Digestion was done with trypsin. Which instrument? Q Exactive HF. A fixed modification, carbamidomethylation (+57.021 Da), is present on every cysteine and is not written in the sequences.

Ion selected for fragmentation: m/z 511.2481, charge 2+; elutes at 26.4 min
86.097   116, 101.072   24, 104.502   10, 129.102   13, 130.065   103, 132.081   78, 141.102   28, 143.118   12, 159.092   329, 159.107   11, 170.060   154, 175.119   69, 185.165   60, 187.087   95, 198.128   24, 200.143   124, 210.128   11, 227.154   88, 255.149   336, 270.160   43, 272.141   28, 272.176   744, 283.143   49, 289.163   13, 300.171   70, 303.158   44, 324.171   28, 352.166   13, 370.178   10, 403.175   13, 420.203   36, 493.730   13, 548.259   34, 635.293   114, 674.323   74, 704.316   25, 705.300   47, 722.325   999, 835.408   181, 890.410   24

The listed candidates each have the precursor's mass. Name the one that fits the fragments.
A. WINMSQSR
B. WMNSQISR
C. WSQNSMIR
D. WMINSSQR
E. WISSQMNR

Candidate E.

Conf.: very strong, 99%
Marked peaks: 175.119 = y1 | 289.163 = y2 | 420.203 = y3 | 548.259 = y4 | 635.293 = y5 | 722.325 = y6 | 835.408 = y7 | 300.171 = b2 | 403.175 = y3-17 | 704.316 = y6-18 | 705.300 = y6-17 | 272.176 = a2 | 86.097 = L/I immonium | 101.072 = Q immonium | 159.092 = W immonium